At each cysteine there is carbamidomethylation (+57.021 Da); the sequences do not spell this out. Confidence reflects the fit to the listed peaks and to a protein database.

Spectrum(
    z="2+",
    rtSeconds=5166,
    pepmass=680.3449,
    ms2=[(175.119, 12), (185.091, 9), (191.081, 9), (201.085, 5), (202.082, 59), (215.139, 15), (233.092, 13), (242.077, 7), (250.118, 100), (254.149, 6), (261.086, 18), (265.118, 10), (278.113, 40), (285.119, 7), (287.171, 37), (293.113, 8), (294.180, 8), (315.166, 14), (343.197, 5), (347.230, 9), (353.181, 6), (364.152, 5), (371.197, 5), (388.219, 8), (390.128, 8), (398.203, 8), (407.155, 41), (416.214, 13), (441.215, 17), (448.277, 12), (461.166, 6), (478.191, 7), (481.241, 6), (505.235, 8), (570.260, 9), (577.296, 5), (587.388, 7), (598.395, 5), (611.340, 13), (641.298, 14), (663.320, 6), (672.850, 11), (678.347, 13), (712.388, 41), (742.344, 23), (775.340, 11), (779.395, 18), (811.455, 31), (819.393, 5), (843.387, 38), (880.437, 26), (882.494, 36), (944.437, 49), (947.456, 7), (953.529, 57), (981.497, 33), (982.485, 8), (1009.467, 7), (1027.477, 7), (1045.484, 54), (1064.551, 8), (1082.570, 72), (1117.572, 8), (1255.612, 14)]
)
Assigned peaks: EA internal at 201.09, a2 at 250.12, b2-NH3 at 261.09, TY internal at 265.12, b2 at 278.11, YE internal at 293.11, AAVT internal at 343.20, y3 at 347.23, YEA internal at 364.15, b3-NH3 at 390.13, b3 at 407.16, y4 at 448.28, b4-NH3 at 461.17, b4 at 478.19, y5 at 611.34, y6 at 712.39, y7 at 811.46, y8 at 882.49, y9 at 953.53, y10-H2O at 1064.55, y10 at 1082.57
Call: NYEAAVTYTSLK
Conf.: confident
Mods: none
Elemental formula: C61H94N14O21
Intensity explained: 45%
Bonds covered: 8 of 11
Protein match: Flagellin (flaA, O67803)
Organism: Aquifex aeolicus
Cleavage: one end was not made by the enzyme

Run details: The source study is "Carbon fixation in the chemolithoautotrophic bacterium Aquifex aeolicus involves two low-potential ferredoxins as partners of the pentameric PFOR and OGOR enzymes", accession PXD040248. Sampled organism(s): Aquifex aeolicus. The sample: strain: VF5; material: cells; medium: SME mineral medium with thiosulfate under H2/CO2; time: late exponential phase; extract: total protein extract (5% SDS), S-Trap digestion. The proteins had been digested by trypsin. Which instrument and fragmentation? Q Exactive and HCD.